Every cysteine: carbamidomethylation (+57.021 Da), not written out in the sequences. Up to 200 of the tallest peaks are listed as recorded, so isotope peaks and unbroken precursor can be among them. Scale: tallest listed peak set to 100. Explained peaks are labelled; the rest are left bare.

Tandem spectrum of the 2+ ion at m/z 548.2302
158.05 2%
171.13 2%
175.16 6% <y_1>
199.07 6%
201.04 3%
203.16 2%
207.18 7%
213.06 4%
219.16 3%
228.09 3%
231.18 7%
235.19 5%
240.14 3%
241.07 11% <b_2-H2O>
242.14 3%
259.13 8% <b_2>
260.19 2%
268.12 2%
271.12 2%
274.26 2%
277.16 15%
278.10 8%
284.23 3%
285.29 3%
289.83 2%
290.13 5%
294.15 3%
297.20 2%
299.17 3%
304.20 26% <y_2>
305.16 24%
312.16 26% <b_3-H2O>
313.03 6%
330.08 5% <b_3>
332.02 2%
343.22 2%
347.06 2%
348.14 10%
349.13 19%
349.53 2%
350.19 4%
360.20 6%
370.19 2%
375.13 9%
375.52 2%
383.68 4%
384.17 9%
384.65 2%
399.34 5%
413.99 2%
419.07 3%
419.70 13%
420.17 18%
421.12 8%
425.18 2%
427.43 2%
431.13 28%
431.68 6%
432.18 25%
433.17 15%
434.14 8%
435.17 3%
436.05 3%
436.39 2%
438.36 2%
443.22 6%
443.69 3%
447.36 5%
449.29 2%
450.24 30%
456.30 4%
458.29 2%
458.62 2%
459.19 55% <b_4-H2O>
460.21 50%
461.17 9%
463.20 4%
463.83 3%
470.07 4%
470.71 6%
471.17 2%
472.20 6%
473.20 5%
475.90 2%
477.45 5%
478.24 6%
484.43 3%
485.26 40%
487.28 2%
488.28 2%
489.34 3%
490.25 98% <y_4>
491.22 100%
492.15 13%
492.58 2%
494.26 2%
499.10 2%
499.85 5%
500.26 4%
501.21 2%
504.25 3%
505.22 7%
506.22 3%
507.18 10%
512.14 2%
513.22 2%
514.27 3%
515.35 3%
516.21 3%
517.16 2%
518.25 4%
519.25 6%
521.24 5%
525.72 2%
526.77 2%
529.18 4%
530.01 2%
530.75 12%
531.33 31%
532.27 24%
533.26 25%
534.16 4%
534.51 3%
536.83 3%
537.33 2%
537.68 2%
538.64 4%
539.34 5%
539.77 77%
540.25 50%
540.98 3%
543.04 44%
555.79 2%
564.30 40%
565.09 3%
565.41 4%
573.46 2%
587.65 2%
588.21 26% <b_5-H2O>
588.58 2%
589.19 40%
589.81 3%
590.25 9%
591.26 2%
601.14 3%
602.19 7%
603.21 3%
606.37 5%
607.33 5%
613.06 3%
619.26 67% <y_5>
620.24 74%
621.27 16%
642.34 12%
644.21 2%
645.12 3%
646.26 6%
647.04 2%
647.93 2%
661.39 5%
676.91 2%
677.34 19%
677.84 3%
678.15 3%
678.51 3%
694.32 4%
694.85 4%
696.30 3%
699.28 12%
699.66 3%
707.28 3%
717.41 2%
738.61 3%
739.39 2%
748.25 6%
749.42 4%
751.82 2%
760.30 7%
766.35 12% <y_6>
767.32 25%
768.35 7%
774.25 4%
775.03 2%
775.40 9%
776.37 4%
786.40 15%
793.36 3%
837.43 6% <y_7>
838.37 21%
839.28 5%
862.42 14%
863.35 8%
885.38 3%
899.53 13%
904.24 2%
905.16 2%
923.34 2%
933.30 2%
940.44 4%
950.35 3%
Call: EEAFEGEER
Probability correct: 99%
Formula: C45H66N12O20; Calculated mass: 1094.4516 Da; Mass error: -5.3 ppm; Share of listed intensity explained: 18%; Bonds covered: 6 of 8; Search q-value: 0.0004; Species: Prymnesium parvum; Measured neutral mass: 1094.446 Da; Residues whose order the peaks leave open: G6-E7

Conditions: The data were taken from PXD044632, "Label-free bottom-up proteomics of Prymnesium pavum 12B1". Species: Prymnesium parvum. Conditions of this sample: strain: 12B1; material: lyophilized cell pellet; extract: tryptic peptides (urea/SDS lysate). Proteolytic enzyme: trypsin. Mass spectrometer: Orbitrap Fusion. Fragmentation method: CID. Fragment masses are of low resolution, good to about 0.5 m/z.